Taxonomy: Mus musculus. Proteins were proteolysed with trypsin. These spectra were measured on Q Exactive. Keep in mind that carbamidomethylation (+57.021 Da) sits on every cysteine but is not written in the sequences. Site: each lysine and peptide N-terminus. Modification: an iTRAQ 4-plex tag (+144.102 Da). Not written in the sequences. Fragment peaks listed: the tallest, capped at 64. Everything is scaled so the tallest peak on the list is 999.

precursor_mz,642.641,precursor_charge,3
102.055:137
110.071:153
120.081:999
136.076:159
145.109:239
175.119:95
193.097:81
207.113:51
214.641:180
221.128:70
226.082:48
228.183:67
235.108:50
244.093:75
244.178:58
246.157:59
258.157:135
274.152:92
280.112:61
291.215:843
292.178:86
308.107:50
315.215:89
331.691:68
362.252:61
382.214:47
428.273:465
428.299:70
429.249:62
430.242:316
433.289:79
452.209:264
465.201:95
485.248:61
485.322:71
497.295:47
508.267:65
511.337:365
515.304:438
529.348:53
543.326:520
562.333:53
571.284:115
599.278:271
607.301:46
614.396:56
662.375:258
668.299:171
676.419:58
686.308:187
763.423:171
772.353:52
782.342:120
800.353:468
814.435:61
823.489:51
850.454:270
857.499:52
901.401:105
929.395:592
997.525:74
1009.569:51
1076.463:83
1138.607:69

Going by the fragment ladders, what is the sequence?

The precursor's neutral mass is 1924.901 Da, given m/z 642.641 and charge 3+.

Series: y; read from: C-terminus; start: water plus a proton (19.018):
y1 291.215: +272.197 = K(+144.10)
y2 428.273: +137.058 = H
y3 515.304: +87.031 = S
y4 662.375: +147.071 = F
y5 763.423: +101.048 = T
y6 850.454: +87.031 = S
y7 997.525: +147.071 = F
Beyond the last y ion, up to the whole peptide (MH+): 928.38 = a gap, not read here

From a start of one proton (1.007), the b ions read from the N-terminal end:
b1 292.178: +291.171 = F with the terminal +144.10
b2 452.209: +160.031 = C(+57.02)
b3 599.278: +147.069 = F
b4 686.308: +87.030 = S
b5 800.353: +114.045 = N
b6 929.395: +129.042 = E
b7 1076.463: +147.068 = F

The matched peptide reads FCFSNEFSTFSHK and has a calculated mass of 1924.902 Da.

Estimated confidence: secure, 99%
Fragment annotation: 120.08 immonium F, 291.22 y_1, 929.40 b_6, 800.35 b_5, 428.27 y_2, 515.30 y_3, 599.28 b_3, 850.45 y_6, 452.21 b_2, 662.38 y_4, 145.11 tag ion, 686.31 b_4, 214.64 y_2(2+), 763.42 y_5, 668.30 b_4-H2O, 110.07 immonium H, 102.06 immonium E, 258.16 y_3(2+), 782.34 b_5-H2O, 571.28 a_3, 901.40 a_6, 465.20 int EFST, 292.18 b_1, 1076.46 b_7, 244.09 int NE, 997.53 y_7, 331.69 y_4(2+), 280.11 int CF-CO, 772.35 a_5, 207.11 int FS-CO, 235.11 int FS, 308.11 int CF, 226.08 int NE-H2O, 382.21 y_5(2+), 497.30 y_3-H2O